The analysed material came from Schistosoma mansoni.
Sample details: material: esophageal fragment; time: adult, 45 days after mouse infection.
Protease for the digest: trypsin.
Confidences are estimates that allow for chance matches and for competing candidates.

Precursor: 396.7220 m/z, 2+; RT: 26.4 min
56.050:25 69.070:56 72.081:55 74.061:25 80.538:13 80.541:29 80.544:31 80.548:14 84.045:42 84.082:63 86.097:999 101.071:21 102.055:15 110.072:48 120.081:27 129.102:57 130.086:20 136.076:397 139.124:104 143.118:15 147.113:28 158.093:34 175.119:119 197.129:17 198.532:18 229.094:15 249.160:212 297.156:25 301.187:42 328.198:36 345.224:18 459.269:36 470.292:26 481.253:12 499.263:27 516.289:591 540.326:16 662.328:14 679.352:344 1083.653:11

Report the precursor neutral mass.
A neutral mass of 791.429 Da follows from (m/z − 1.00728) × 2.

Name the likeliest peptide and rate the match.
1. IYGNGLR, probability 0.99

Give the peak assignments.
86.097: imm L/I | 136.076: imm Y | 158.093: y1-17 | 175.119: y1 | 229.094: internal GNG | 249.160: a2 | 328.198: y3-17 | 345.224: y3 | 459.269: y4 | 499.263: y5-17 | 516.289: y5 | 662.328: y6-17 | 679.352: y6

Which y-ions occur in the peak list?
y1, y3, y4, y5 and y6.

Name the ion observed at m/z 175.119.
Ion: y1. m/z: 175.119. Corresponds to the last residue (R), charge 1+.